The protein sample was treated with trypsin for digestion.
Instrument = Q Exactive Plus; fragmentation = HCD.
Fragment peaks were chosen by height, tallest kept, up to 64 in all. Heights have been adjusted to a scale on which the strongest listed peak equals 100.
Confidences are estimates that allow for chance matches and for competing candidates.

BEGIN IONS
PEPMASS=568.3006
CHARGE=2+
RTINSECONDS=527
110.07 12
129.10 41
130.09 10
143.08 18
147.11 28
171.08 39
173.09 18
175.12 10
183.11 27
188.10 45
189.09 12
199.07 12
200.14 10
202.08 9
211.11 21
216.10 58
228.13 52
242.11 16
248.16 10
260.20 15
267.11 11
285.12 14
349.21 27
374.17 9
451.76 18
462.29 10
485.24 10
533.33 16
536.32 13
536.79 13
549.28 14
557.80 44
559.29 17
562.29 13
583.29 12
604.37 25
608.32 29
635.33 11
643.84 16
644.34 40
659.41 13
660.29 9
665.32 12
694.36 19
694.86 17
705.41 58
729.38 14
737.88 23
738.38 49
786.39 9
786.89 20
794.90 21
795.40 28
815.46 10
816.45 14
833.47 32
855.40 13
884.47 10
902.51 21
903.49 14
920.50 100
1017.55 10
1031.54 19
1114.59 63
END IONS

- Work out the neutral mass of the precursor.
  1134.587 Da; that is (m/z − 1.00728) times 2.

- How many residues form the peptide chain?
  11 residues long.

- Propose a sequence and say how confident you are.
  1. NTSQTAAITTK (very strong)

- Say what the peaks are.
  129.10 -> y1-H2O, 130.09 -> y1-NH3, 147.11 -> y1, 188.10 -> a2, 199.07 -> b2-NH3, 216.10 -> b2, 248.16 -> y2, 285.12 -> b3-H2O, 349.21 -> y3, 462.29 -> y4, 533.33 -> y5, 559.29 -> precursor-H2O 2+, 604.37 -> y6, 705.41 -> y7, 815.46 -> y8-H2O, 816.45 -> y8-NH3, 833.47 -> y8, 920.50 -> y9

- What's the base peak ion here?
  The peak at m/z 920.50 is assigned to y9, which represents the last 9 residues (SQTAAITTK), charge 1+.

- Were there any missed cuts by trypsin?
  None.

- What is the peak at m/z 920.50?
  Ion y9 is the peak at m/z 920.50: the last 9 residues (SQTAAITTK), charge 1+.